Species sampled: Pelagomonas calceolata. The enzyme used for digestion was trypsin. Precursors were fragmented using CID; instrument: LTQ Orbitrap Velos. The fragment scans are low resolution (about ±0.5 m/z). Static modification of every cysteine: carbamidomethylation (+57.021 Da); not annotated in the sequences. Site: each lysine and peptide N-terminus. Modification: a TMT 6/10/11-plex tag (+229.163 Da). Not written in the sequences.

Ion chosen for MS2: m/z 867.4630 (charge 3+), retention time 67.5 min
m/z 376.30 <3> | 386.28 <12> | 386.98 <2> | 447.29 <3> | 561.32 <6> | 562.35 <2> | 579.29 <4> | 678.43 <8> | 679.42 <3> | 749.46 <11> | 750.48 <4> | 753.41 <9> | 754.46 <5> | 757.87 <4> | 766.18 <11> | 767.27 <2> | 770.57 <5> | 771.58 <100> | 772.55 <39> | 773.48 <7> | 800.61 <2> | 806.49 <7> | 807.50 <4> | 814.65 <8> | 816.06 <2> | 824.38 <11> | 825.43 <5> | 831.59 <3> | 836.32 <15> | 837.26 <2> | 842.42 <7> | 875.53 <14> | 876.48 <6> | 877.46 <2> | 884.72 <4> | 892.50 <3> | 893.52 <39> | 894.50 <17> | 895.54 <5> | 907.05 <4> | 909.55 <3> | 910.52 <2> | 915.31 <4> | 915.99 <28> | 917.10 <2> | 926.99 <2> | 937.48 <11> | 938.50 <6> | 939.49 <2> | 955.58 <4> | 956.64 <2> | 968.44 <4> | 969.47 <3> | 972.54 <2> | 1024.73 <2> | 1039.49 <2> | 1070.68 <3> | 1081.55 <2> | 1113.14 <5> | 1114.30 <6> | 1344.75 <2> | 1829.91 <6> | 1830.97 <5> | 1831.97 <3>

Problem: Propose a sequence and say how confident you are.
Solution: SFDVAGSPPEQWDAIPLNAK 0.99

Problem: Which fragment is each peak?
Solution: 376.30 (y1), 386.28 (y5^2), 579.29 (b3), 678.43 (b4), 679.42 (b4 13C), 749.46 (b5), 750.48 (b5 13C), 753.41 (y5-H2O), 754.46 (y5-H2O 13C), 766.18 (b12^2), 771.58 (y5), 772.55 (y5 13C), 806.49 (b6), 807.50 (b6 13C), 814.65 (b13-H2O^2), 875.53 (b7-H2O), 876.48 (b7-H2O 13C), 884.72 (y6), 893.52 (b7), 894.50 (b7 13C), 972.54 (b8-H2O), 1070.68 (y8), 1113.14 (b19^2), 1344.75 (b11), 1829.91 (b15), 1830.97 (b15 13C)

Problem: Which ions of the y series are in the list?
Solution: y1, y5, y6 and y8.

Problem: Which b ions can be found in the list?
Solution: b3, b4, b5, b6, b7, b11, b12, b15 and b19.

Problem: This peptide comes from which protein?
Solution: Plastid light harvesting protein (PECAL_1P15680, A0A8J2SB91), residues 108 to 127.